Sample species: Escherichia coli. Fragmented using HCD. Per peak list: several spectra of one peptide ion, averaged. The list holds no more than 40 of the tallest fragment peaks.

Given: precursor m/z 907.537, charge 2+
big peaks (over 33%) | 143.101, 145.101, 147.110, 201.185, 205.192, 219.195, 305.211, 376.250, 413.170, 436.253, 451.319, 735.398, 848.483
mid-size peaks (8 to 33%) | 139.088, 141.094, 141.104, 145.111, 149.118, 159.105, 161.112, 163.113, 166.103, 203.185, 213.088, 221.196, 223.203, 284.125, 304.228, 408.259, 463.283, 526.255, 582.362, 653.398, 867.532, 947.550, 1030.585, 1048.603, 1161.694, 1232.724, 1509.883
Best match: [+304.2054]-ASGSQLVTLAMK[+304.2054]
Posterior probability: 99%
Modified residues: an iTRAQ 8-plex tag on the N-terminus and an iTRAQ 8-plex tag on K12
Matched intensity: 34%
Bonds covered: 9 of 11
Order not shown by the fragments: G3-Q5
Peaks accounted for: 451.319 is y1; 376.250 is b1; 305.211 is intact tag; 735.398 is b5; 848.483 is b6; 947.550 is b7; 653.398 is y3; 582.362 is y2; 867.532 is y5; 1232.724 is b10; 1048.603 is b8; 1161.694 is b9; 1030.585 is b8-18; 463.283 is b2